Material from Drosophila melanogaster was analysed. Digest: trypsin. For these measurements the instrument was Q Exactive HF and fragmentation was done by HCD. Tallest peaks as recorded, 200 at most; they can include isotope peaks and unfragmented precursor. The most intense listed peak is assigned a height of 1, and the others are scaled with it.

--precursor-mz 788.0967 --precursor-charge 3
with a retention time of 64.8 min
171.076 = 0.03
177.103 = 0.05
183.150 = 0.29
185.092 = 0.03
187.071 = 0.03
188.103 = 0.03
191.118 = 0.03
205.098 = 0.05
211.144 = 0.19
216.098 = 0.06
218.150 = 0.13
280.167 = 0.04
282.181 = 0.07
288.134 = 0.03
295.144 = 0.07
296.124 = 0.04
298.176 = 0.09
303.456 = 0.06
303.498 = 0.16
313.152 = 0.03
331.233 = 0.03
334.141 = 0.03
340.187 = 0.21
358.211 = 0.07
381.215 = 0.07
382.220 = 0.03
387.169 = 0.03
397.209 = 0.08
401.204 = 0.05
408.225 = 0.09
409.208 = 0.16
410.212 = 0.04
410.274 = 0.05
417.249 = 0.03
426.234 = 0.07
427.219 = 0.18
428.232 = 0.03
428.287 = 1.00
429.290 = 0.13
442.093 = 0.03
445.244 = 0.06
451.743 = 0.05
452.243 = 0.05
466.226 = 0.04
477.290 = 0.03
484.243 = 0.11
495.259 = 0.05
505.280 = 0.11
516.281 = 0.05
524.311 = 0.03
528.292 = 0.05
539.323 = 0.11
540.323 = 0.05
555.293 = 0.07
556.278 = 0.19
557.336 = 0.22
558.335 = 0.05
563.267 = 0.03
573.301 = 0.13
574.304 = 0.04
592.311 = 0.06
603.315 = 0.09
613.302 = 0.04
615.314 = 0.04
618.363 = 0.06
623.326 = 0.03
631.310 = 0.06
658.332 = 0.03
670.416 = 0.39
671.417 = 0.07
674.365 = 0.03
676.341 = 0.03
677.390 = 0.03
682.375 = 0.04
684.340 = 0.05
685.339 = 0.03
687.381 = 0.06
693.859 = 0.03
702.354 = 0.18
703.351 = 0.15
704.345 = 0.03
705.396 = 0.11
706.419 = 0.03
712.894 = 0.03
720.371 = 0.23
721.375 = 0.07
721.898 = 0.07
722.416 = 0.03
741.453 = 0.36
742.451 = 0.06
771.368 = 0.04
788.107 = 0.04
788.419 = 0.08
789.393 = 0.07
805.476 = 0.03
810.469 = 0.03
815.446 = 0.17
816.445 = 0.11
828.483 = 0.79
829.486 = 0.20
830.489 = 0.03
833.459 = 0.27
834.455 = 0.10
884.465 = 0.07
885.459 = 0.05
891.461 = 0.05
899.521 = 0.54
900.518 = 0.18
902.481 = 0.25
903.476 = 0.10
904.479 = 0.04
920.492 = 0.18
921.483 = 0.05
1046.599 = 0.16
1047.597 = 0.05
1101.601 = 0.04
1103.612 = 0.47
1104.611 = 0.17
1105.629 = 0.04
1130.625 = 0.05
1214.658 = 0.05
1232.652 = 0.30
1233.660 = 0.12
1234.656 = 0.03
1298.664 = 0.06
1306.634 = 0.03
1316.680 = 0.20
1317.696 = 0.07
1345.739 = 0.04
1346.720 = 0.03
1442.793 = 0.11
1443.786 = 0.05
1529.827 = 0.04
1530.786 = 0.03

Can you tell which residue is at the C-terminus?
Lysine, i.e. K.

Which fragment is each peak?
[(177.103, "internal GF-CO"), (183.150, "internal PI-CO"), (185.092, "internal SP"), (187.071, "internal EG"), (188.103, "a(2)+"), (205.098, "internal GF"), (211.144, "internal PI"), (216.098, "b(2)+"), (218.150, "y(2)+"), (280.167, "internal SPI-H2O"), (282.181, "internal PLA"), (295.144, "b(3)-H2O+"), (296.124, "b(3)-NH3+"), (298.176, "internal SPI"), (313.152, "b(3)+"), (331.233, "y(3)+"), (334.141, "internal EGF"), (340.187, "internal PIE"), (358.211, "internal PIF"), (397.209, "internal PIEG"), (401.204, "internal SALE"), (408.225, "b(4)-H2O+"), (409.208, "b(4)-NH3+"), (410.212, "b(4)-NH3+ iso1"), (410.274, "y(4)-H2O+"), (426.234, "b(4)+"), (427.219, "internal SPIE"), (428.287, "y(4)+"), (429.290, "y(4)+ iso1"), (445.244, "internal SPIF"), (495.259, "internal FFIS"), (505.280, "internal PIFF"), (539.323, "y(5)-H2O+"), (540.323, "y(5)-H2O+ iso1"), (555.293, "b(5)-H2O+"), (556.278, "b(5)-NH3+"), (557.336, "y(5)+"), (558.335, "y(5)+ iso1"), (573.301, "b(5)+"), (574.304, "b(5)+ iso1"), (615.314, "internal PIEGFA"), (618.363, "internal PIFFI"), (670.416, "y(6)+"), (671.417, "y(6)+ iso1"), (702.354, "b(6)-H2O+"), (703.351, "b(6)-H2O+ iso1"), (705.396, "internal PIFFIS"), (712.894, "y(14)-H2O++"), (720.371, "b(6)+"), (721.375, "b(6)+ iso1"), (721.898, "y(14)++"), (741.453, "y(7)+"), (742.451, "y(7)+ iso1"), (810.469, "y(8)-H2O+"), (815.446, "b(7)-H2O+"), (816.445, "b(7)-H2O+ iso1"), (828.483, "y(8)+"), (829.486, "y(8)+ iso1"), (830.489, "y(8)+ iso2"), (833.459, "b(7)+"), (834.455, "b(7)+ iso1"), (899.521, "y(9)+"), (900.518, "y(9)+ iso1"), (902.481, "b(8)-H2O+"), (920.492, "b(8)+"), (1046.599, "y(10)+"), (1047.597, "y(10)+ iso1"), (1103.612, "y(11)+"), (1104.611, "y(11)+ iso1"), (1130.625, "b(10)+"), (1232.652, "y(12)+"), (1233.660, "y(12)+ iso1"), (1234.656, "y(12)+ iso2"), (1298.664, "b(12)-H2O+"), (1316.680, "b(12)+"), (1345.739, "y(13)+"), (1442.793, "y(14)+"), (1443.786, "y(14)+ iso1"), (1529.827, "y(15)+")]

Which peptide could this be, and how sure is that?
QSPIFFISPIEGFASALEPLAK (prob. 0.99)